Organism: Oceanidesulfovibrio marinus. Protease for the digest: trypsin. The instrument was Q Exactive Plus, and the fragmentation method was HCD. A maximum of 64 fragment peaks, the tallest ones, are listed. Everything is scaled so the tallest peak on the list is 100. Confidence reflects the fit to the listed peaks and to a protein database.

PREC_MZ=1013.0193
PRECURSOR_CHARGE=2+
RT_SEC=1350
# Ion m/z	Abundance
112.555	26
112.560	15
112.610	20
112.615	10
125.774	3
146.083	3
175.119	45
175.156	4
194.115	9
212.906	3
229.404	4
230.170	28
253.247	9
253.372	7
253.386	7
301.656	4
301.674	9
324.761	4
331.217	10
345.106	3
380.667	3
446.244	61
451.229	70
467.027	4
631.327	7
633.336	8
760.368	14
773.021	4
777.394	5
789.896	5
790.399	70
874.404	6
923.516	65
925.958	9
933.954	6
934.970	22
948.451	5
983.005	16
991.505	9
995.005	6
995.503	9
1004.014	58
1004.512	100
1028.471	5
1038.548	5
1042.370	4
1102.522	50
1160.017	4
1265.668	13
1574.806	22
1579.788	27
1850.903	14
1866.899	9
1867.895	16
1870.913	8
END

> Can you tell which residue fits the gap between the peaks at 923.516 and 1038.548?
Taking the difference yields 115.032, in agreement with aspartate (D), residue mass 115.027.

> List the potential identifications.
[+229.1629]-TDGQENIDK[+229.1629]DFER, 0.99

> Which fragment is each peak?
mz,ion
175.119,y(1)
451.229,y(3)
923.516,y(5)
1038.548,y(6)
1265.668,y(8)
633.336,y(8)²⁺
1579.788,y(11)
790.399,y(11)²⁺
331.217,b(1)
446.244,b(2)
631.327,b(4)
760.368,b(5)
874.404,b(6)
1102.522,b(8)
1574.806,b(10)
1850.903,b(12)
925.958,b(12)²⁺
1004.014,precursor-H2O²⁺
1004.512,precursor-NH3²⁺
230.170,whole tag

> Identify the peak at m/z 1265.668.
The peak at m/z 1265.668 is assigned to y(8), which represents the last 8 residues (NIDKDFER), charge 1+.

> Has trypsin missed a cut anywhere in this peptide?
1, on the C-terminal side of K9.

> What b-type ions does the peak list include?
b1, b2, b4, b5, b6, b8, b10 and b12.